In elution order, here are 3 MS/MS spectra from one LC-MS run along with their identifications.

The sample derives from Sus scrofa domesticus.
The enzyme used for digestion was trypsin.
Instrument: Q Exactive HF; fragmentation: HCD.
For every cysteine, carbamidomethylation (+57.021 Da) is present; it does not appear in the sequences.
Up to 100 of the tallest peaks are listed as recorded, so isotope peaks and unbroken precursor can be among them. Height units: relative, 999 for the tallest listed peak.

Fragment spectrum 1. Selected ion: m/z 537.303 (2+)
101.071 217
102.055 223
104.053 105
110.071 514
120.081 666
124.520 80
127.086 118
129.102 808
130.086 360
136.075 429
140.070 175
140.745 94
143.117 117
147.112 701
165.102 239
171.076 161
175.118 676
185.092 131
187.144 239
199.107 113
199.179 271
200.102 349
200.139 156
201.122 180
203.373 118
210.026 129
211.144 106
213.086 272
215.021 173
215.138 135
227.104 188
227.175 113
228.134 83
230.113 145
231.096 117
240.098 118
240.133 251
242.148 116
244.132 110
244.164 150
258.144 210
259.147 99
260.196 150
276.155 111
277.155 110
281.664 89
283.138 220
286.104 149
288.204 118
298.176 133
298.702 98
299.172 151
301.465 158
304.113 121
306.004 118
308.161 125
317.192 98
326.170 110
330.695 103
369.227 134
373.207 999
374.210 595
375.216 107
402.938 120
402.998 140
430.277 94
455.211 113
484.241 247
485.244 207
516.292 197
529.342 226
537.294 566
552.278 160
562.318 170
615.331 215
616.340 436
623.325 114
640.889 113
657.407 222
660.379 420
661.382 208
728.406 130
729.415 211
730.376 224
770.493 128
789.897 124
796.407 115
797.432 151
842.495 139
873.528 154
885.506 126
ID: STDLQVLAAR
Match confidence: 90%
Elemental formula: C45H80N14O16
Explained intensity: 12%
Annotation: y1 175.118 | y5 529.342 | y6 657.407 | imm Q 101.071 | b2-H2O 171.076 | b3-H2O 286.104 | y7 770.493 | y8 885.506 | b3 304.113 | y3 317.192 | y4 430.277

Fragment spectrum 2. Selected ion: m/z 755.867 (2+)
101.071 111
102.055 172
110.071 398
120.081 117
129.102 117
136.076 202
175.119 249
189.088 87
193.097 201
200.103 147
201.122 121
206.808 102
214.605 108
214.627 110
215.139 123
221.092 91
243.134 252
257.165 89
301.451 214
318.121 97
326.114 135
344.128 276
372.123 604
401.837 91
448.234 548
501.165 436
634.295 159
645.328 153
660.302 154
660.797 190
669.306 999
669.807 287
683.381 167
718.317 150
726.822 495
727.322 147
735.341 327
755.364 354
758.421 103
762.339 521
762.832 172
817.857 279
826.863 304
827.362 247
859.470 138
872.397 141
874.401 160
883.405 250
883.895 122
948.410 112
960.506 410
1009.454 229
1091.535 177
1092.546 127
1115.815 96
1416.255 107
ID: GYAQMTTLQNEVR
Match confidence: 99%
Elemental formula: C63H103N19O22S
Explained intensity: 18%
Annotation: y8 960.506 | y1 175.119 | imm Y 136.076 | a2 193.097 | y9 1091.535 | imm E 102.055 | y5 645.328 | y7 859.470 | y9 13C 1092.546 | imm Q 101.071 | y6 758.421 | b2 221.092 | y2-NH3 257.165

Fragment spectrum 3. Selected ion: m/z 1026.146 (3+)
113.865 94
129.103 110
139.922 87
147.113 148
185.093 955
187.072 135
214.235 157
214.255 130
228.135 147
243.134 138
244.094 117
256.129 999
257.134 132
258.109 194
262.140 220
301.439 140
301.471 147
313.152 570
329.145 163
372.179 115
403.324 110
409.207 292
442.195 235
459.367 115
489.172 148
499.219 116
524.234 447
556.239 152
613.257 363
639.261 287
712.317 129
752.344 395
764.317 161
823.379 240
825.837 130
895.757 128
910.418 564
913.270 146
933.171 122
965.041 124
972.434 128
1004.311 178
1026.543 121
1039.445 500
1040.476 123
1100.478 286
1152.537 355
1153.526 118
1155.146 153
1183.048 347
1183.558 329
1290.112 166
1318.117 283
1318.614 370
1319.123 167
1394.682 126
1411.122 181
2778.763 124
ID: [Acetyl]-AAAGEGGGVGAEADRELEELLESALDDFDK
Match confidence: 99%
Elemental formula: C129H202N34O53
Explained intensity: 75%
Annotation: b3 256.129 | b2 185.093 | b4 313.152 | y8 910.418 | y9 1039.445 | y4 524.234 | y6 752.344 | y25(2+) 13C 1318.614 | b8 613.257 | y10 1152.537 | y21(2+) 1183.048 | y21(2+) 13C 1183.558 | y3 409.207 | y5 639.261 | y25(2+) 1318.117 | y7 823.379 | b5 442.195 | y2 262.140 | AGE internal 258.109 | y25(2+) 13C2 1319.123 | AAGE internal 329.145 | b7 556.239 | y1 147.113 | a3 228.135 | EL internal 243.134 | GE internal 187.072 | b3 13C 257.134 | b9 712.317 | y12 1394.682 | b13 1040.476 | GEG internal 244.094 | b6 499.219 | ELE internal 372.179 | y1-H2O 129.103